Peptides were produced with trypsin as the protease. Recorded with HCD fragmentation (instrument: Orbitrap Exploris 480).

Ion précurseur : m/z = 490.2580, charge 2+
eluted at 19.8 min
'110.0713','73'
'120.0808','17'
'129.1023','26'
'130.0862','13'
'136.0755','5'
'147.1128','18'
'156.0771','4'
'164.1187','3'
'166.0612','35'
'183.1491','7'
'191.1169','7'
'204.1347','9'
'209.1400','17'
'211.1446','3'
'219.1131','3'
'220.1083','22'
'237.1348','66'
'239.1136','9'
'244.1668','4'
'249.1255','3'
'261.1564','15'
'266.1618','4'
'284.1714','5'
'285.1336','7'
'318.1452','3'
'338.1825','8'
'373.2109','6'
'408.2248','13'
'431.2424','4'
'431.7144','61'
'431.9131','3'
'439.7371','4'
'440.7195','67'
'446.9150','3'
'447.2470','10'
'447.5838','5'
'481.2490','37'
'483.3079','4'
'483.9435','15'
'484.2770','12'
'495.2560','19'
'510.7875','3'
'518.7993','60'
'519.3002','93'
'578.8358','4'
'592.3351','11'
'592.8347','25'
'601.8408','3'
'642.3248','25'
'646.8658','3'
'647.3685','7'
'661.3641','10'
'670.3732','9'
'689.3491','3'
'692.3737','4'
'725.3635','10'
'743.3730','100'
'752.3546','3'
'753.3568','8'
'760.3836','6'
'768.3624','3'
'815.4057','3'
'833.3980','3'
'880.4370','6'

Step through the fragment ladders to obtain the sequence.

Precursor record: m/z 490.2580 | charge 2+ | neutral mass 978.501 Da.

y ions in order from the C-terminus, measured from water plus a proton (19.018):
y1 147.1128: +128.0950 = K
y2 204.1347: +57.0219 = G
y3 261.1564: +57.0217 = G
y4 408.2248: +147.0684 = F
y5 495.2560: +87.0312 = S
y6 642.3248: +147.0688 = F
y7 743.3730: +101.0482 = T
y8 880.4370: +137.0640 = H
From the end of the y ladder to the whole peptide (MH+): 99.07 = V

Stepping through the b ions from the N-terminus, beginning from a proton (1.007):
b2 237.1348: +236.1275 = a mass that would fit H + V
b3 338.1825: +101.0477 = T
b? 833.3980: +495.2155 = a stretch of undetermined residues
Between the last b ion and the whole peptide (MH+ - H2O): 128.10 = K

The peptide assignment is VHTFSFGGK, for which the calculated mass is 978.492 Da.

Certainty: 90%
Fragment assignments: 110.07: imm(H), 120.08: imm(F), 129.10: y1-H2O+, 130.09: y1-NH3+, 147.11: y1+, 204.13: y2+, 209.14: a2+, 237.13: b2+, 239.11: int. HT, 249.13: int. TF, 261.16: y3+, 338.18: b3+, 408.22: y4+, 431.71: y8-H2O++, 440.72: y8++, 481.25: prec-H2O++, 495.26: y5+, 642.32: y6+, 725.36: y7-H2O+, 743.37: y7+, 833.40: b8+, 880.44: y8+